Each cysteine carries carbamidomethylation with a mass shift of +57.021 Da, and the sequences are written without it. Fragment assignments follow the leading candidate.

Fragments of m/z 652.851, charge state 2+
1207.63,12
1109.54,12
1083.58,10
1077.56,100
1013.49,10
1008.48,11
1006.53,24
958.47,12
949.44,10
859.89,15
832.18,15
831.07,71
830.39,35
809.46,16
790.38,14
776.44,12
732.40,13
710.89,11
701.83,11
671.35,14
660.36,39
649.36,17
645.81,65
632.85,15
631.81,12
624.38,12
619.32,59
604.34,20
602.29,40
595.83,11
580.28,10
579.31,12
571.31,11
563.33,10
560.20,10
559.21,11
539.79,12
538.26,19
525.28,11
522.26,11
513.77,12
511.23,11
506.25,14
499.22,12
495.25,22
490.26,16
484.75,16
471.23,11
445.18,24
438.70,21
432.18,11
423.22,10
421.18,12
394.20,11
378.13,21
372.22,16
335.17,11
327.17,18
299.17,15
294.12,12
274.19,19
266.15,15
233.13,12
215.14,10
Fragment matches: 274.19 (y(2)); 299.17 (b(3)); 490.26 (y(4)); 495.25 (y(9)-NH3 2+); 595.83 (y(11) 2+); 660.36 (y(6)); 1006.53 (y(9)); 1013.49 (b(10)-H2O); 1077.56 (y(10))
Assignment: NIAAQFGLTDVR (confidence 70%); or NLAAQFGLTDVR (confidence 30%)
The sequence fits with Ile and with Leu.
Measured neutral mass: 1303.687 Da

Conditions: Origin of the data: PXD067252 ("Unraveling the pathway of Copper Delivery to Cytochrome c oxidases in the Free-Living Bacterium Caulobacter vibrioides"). Organism of origin: Caulobacter vibrioides NA1000. Sample conditions: strain: NA1000; material: whole cells. Protease for the digest: trypsin. Spectrometer: timsTOF Pro.